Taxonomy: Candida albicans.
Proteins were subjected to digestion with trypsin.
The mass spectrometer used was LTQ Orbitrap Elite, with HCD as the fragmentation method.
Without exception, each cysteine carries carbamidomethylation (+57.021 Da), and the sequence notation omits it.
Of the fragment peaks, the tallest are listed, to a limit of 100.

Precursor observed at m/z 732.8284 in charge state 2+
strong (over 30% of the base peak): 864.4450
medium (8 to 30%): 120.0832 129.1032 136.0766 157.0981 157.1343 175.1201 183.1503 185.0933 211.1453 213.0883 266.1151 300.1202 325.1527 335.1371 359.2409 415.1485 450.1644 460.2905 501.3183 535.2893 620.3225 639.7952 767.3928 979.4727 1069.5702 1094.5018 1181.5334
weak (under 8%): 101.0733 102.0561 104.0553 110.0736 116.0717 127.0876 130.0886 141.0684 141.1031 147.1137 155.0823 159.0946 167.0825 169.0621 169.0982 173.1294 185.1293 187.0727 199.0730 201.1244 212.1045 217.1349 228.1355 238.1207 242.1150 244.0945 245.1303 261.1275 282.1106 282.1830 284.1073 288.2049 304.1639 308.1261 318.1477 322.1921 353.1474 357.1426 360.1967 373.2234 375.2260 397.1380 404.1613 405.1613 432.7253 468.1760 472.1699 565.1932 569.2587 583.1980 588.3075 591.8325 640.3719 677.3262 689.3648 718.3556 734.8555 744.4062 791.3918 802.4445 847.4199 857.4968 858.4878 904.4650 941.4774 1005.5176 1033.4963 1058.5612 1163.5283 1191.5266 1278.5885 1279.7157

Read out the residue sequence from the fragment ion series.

Charge 2+ and m/z 732.8284 put the neutral mass of the precursor at 1463.642 Da.

Reading the y ions from the C-terminus, with water plus a proton (19.018) as the start:
y1 175.1201: +156.1023 = R
y2 288.2049: +113.0848 = L/I
y3 359.2409: +71.0360 = A
y4 460.2905: +101.0496 = T
y5 620.3225: +160.0320 = C(+57.02)
y6 767.3928: +147.0703 = F
y7 864.4450: +97.0522 = P
y8 979.4727: +115.0277 = D
y9 1094.5018: +115.0291 = D
y10 1181.5334: +87.0316 = S
y11 1278.5885: +97.0551 = P
Going from the last y ion to the whole peptide (MH+): 186.06 = possibly W, or A + D, or E + G

Sequence with mass gaps: [186.06 Da]PSDDPFCTALR. Mass does not tell L from I, so L stands for either.

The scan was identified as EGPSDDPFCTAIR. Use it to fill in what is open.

186.06 = EG (calculated 186.064)
Peptide mass: 1463.635 Da (calculated).

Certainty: very high, 99%
Ions assigned: y1 +R (175.12), y2 +I (288.20), y3 +A (359.24), y4 +T (460.29), y5 +C (620.32), y6 +F (767.39), y7 +P (864.45), y7 2+ (432.73), y8 +D (979.47), y9 +D (1094.50), y10 +S (1181.53), y11 +P (1278.59), y11 2+ (639.80), b2 +EG (187.07), y7-NH3 (847.42), y10-H2O (1163.53), b2-H2O (169.06), b3-H2O (266.12), b4-H2O (353.15), b5-H2O (468.18), b6-H2O (583.20), a1 (102.06), int(GPS) (242.12), int(PSD-H2O) (282.11), int(PSD) (300.12), int(GPSD) (357.14), int(PFC) (405.16), int(PSDD) (415.15), F immonium (120.08)